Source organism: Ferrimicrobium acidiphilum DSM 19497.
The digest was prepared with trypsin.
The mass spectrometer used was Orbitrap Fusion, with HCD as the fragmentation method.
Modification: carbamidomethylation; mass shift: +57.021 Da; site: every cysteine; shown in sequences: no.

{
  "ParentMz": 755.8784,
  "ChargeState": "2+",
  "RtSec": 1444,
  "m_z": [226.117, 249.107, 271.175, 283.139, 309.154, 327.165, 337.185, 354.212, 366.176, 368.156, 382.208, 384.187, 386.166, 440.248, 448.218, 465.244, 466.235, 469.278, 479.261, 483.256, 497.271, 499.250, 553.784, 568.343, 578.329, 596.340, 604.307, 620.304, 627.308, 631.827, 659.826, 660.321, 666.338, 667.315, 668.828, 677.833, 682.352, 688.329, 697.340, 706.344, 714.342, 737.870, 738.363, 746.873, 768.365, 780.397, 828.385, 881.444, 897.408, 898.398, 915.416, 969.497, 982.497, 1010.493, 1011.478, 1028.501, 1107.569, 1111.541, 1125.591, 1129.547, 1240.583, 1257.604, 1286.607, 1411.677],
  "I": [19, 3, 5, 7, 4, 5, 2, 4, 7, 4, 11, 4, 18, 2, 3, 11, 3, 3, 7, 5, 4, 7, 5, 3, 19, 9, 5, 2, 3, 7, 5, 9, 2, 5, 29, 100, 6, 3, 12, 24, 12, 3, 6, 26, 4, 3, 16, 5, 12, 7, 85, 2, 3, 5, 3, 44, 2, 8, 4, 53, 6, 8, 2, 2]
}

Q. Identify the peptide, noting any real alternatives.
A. VGPQTISNSQLHTE (99%)

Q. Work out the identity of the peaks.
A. y2 at 249.107, y3 at 386.166, y4 at 499.250, y5 at 627.308, y6 at 714.342, y7 at 828.385, y8 at 915.416, y9 at 1028.501, y10 at 1129.547, y11 at 1257.604, y12++ at 677.833, y13 at 1411.677, y13++ at 706.344, b4 at 382.208, b5 at 483.256, b6 at 596.340, b11 at 1125.591, b12++ at 631.827, b13++ at 682.352, y3-H2O at 368.156, y8-H2O at 897.408, y8-NH3 at 898.398, y9-H2O at 1010.493, y9-NH3 at 1011.478, y10-H2O at 1111.541, y11-NH3 at 1240.583, y11-H2O++ at 620.304, y12-H2O++ at 668.828, y13-H2O++ at 697.340, b5-H2O at 465.244, b6-H2O at 578.329, b11-H2O at 1107.569, a4 at 354.212, a6 at 568.343, prec-H2O++ at 746.873, int. PQ at 226.117, int. GPQ at 283.139, int. PQT-H2O at 309.154, int. PQT at 327.165, int. GPQT at 384.187, int. PQTI at 440.248

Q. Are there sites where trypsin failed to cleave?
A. The peptide contains none.